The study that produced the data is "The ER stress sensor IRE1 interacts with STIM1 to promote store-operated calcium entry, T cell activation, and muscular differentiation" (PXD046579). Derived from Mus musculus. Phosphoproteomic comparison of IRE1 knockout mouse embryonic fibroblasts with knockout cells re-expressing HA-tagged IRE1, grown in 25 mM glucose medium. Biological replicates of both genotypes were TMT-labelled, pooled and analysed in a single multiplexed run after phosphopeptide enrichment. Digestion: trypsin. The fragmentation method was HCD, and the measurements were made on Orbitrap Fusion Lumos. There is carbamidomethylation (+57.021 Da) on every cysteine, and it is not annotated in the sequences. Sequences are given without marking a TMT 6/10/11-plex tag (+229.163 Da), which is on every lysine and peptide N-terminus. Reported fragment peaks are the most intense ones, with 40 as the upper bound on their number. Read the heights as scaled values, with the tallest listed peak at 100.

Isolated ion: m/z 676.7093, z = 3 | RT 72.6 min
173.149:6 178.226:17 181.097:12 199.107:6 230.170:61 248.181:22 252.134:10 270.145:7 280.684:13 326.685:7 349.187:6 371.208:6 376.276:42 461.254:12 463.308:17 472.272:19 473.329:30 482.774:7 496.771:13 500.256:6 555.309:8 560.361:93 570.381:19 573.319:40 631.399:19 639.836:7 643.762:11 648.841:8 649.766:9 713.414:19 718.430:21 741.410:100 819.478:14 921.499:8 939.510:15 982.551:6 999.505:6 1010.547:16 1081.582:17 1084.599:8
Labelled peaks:
y1 +K: 376.276
y2 +S: 463.308
y3 +P: 560.361
y3(2+): 280.684
y4 +A: 631.399
y5 +S: 718.430
y6 +T: 819.478
b2 +NQ: 472.272
b3 +T: 573.319
b5 +PA: 741.410
b7 +PT: 939.510
b8 +A: 1010.547
b9 +A: 1081.582
b3-H2O: 555.309
b7-H2O: 921.499
a5: 713.414
a8: 982.551
internal TP-H2O: 181.097
internal TP: 199.107
internal TPA-H2O: 252.134
internal TPA: 270.145
cleaved tag: 230.170
First choice: NQTPAPTAAQTSAPSK (high, 99%)
PTMs: only the fixed ones
Chemical formula: C81[13C]8H148N22[15N]2O29
Monoisotopic mass: 2027.1053 Da
Precursor error: +0.4 ppm
Intensity explained: 74%
Cleavages seen: 12 of 15
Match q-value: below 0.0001
Source protein: Disco-interacting protein 2 homolog B (Dip2b, Q3UH60)
Protein positions: 68-83
Taxon: Mus musculus
Stretches of unproven order: N1-Q2, P4-A5, P6-T7